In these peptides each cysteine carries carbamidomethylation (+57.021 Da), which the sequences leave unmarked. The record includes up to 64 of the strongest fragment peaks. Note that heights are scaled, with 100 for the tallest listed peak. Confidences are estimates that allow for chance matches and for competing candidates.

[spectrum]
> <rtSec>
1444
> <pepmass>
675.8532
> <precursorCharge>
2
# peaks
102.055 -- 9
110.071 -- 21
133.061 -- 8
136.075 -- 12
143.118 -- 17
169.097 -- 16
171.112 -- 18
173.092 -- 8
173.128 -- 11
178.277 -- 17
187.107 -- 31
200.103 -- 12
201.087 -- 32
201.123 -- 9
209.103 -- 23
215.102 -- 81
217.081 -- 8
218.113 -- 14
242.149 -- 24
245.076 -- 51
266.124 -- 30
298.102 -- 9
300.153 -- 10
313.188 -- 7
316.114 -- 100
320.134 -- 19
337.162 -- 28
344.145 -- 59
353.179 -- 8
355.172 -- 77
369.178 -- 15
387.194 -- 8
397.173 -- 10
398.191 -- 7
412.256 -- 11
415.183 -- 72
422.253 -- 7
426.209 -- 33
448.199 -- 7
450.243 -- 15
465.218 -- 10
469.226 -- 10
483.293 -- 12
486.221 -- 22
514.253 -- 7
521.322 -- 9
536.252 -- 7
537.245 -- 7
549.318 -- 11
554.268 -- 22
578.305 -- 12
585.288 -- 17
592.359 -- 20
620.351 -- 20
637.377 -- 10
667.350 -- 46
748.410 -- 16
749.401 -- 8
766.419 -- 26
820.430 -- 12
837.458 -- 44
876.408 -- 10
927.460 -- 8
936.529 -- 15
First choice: VDEAVAVLQAHQA - 0.99
Modified residues: none
Calculated monoisotopic mass: 1349.6939 Da
Bond coverage: 10 of 12
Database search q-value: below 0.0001
Precursor neutral mass: 1349.692 Da
Cleavage: one end was not made by the enzyme
Residues whose order the peaks leave open: V1-D2, Q12-A13
Peak labels: 102.055: imm(E) | 110.071: imm(H) | 143.118: int AV-CO | 171.112: int AV | 187.107: a2 | 200.103: y2-H2O | 201.087: y2-NH3 | 209.103: int AH | 215.102: b2 | 217.081: int DE-CO | 218.113: y2 | 242.149: int LQ | 245.076: int DE | 266.124: int HQ | 298.102: int DEA-H2O | 300.153: int EAV | 313.188: int LQA | 316.114: int DEA | 337.162: y3-H2O | 344.145: b3 | 355.172: y3 | 397.173: b4-H2O | 412.256: int AVLQ | 415.183: b4 | 426.209: y4 | 450.243: int LQAH | 465.218: int QAHQ | 514.253: b5 | 537.245: y5-NH3 | 554.268: y5 | 585.288: b6 | 667.350: y6 | 749.401: y7-NH3 | 766.419: y7 | 820.430: y8-NH3 | 837.458: y8 | 936.529: y9

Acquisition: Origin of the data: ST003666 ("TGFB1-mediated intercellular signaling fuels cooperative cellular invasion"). Sample source (organism): Homo sapiens. Sample conditions: material: conditioned medium; strain: leader subpopulation. Proteins were digested with trypsin. The instrument was Thermo Orbitrap Fusion Lumos Tribrid, and the fragmentation method was HCD.